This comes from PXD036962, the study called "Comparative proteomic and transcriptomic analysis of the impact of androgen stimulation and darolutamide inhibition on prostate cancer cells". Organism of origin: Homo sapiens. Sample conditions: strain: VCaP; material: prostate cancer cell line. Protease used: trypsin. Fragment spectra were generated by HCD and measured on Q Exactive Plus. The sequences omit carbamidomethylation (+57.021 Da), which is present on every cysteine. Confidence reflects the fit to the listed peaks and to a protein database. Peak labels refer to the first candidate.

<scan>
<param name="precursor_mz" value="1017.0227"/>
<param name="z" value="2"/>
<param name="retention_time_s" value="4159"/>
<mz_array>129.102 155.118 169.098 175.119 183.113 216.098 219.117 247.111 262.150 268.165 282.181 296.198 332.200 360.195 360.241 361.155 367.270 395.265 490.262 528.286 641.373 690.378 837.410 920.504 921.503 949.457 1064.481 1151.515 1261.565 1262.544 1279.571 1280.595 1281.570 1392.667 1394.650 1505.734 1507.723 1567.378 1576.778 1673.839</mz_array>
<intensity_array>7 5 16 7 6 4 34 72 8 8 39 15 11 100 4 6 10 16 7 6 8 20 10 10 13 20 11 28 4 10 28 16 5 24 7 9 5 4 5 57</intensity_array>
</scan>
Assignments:
175.119 y(1)
262.150 y(2)
490.262 y(4)
690.378 y(6)
949.457 y(9)
1064.481 y(10)
1151.515 y(11)
1279.571 y(12)
1392.667 y(13)
1505.734 y(14)
1576.778 y(15)
1673.839 y(16)
837.410 y(16)^2
247.111 b(2)
360.195 b(3)
528.286 b(5)
641.373 b(6)
1261.565 y(12)-H2O
1262.544 y(12)-NH3
183.113 b(2)-CH4SO
296.198 b(3)-CH4SO
219.117 a(2)
332.200 a(3)
169.098 internal-PA
216.098 internal-QS
282.181 internal-IPA
395.265 internal-IPAL
Shortlist:
1) M(ox)VIPALIQSDSGDSIEVSR - confident, 99%
Mods: oxidation on M1 | Bond coverage: 13 of 18 | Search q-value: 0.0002 | Precursor neutral mass: 2032.031 Da | Stretches of unproven order: M1-V2, S11-D13, S14-I15, E16-V17